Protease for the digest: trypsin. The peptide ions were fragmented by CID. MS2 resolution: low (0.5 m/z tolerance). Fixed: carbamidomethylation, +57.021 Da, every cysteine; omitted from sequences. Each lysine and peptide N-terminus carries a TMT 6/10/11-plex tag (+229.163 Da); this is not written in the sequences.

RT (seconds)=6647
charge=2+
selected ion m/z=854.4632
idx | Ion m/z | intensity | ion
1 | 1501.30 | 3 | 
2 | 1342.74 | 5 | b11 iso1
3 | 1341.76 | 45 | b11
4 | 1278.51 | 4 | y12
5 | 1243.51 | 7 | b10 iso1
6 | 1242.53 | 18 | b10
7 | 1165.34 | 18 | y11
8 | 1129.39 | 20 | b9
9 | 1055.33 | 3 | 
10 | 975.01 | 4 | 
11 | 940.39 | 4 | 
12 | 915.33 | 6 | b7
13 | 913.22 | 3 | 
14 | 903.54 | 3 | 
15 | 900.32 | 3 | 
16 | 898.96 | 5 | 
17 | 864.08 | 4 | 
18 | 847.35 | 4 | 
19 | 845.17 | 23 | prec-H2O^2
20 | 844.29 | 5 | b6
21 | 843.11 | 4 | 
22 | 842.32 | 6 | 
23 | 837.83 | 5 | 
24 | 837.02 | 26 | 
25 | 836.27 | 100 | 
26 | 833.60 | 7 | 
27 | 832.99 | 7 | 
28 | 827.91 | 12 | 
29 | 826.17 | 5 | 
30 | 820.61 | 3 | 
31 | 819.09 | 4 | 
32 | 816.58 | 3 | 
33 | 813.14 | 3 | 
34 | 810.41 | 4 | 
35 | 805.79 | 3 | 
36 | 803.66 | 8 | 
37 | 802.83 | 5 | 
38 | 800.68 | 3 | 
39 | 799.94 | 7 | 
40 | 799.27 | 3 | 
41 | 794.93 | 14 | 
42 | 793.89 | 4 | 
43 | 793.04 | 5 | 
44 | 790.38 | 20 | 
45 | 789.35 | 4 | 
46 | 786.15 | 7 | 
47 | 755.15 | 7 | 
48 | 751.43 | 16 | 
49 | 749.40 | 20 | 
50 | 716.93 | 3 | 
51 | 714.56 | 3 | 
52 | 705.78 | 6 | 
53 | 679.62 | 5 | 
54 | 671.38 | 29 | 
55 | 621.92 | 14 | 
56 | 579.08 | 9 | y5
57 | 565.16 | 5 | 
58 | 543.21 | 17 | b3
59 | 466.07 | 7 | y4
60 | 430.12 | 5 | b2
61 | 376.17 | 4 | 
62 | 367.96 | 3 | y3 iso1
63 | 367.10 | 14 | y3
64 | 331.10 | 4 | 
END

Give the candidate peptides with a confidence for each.
  SLLGPFADVLVCST, firm, 99%

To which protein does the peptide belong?
Protein O-linked-mannose beta-1,4-N-acetylglucosaminyltransferase 2 (Pomgnt2, Q8BW41), residues 567 to 580.